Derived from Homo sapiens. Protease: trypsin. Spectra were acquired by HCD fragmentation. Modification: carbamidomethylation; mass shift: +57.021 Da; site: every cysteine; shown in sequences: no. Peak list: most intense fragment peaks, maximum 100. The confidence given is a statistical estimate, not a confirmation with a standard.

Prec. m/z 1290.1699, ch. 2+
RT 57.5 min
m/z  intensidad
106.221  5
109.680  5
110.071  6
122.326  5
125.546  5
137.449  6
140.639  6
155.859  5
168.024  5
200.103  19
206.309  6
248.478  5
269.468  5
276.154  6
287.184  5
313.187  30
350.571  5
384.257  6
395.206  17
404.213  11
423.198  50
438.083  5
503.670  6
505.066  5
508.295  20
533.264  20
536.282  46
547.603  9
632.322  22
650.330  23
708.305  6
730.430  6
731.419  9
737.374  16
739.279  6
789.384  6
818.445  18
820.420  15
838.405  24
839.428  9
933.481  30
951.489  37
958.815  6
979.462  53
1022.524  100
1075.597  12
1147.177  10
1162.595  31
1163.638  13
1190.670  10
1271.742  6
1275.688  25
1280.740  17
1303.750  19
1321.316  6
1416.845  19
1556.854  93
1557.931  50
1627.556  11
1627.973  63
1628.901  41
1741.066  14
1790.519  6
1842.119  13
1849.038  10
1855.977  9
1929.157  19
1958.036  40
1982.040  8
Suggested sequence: AVDHINSTIAPALISSGLSVVEQEK picked at isotope +1 [90%]
Mods: none
Calculated mass: 2577.3650 Da
Precursor neutral mass: 2578.325 Da (M+1 peak)
Stretches of unproven order: A1-H4, S7-T8, P11-L13, S15-V20, V21-E22, E24-K25
Peak identities: 276.15 = y2, 404.21 = y3, 632.32 = y5, 1162.60 = y11, 1275.69 = y12, 1556.85 = y15, 423.20 = b4, 536.28 = b5, 650.33 = b6, 838.41 = b8, 951.49 = b9, 1022.52 = b10, 933.48 = b9-18, 395.21 = a4, 110.07 = Imm-H